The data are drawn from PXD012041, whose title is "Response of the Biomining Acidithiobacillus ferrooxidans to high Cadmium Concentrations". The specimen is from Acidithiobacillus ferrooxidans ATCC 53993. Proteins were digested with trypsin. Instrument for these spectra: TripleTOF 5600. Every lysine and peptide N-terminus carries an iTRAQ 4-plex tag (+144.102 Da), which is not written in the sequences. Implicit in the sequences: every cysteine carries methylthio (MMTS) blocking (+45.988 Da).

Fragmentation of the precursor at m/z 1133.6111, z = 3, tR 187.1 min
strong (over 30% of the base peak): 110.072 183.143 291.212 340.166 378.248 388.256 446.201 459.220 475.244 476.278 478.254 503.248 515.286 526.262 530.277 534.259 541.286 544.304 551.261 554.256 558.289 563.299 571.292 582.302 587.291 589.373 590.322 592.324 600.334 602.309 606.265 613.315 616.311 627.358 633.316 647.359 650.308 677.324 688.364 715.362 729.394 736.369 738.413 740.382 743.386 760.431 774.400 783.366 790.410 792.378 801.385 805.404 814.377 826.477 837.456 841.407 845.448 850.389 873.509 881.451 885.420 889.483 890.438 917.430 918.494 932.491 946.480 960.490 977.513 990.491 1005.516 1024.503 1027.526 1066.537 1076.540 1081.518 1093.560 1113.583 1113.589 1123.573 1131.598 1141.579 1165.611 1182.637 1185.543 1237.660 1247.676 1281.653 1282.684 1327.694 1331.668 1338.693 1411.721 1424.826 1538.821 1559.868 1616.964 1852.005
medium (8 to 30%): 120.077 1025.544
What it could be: {"THPGASIM(ox)SVPPPIAIMPLYEYLLGPDSK": "90%"}
Modifications: oxidation on M8
Chemical formula: C151[13C]6H248N34[15N]2O43S2
Theoretical neutral mass: 3397.7909 Da
Precursor mass error: +6.0 ppm
Intensity explained: 23%
Bonds covered: 9 of 28
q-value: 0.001
Protein match: Putative glucose/ribitol short chain dehydrogenase (sdrA, Q9KIW5)
Measured neutral mass: 3397.811 Da
Labelled peaks: 291.212 y1, 378.248 y2, 590.322 y4, 647.359 y5, 760.431 y6, 873.509 y7, 1165.611 y9, 1538.821 y12, 1141.579 b10, 571.292 b10++, 918.494 y15-H2O++, 1024.503 b9-H2O, 1123.573 b10-H2O, 1113.583 a10, 503.248 internal PLYE, 589.373 internal PPPIAI, 110.072 Imm-H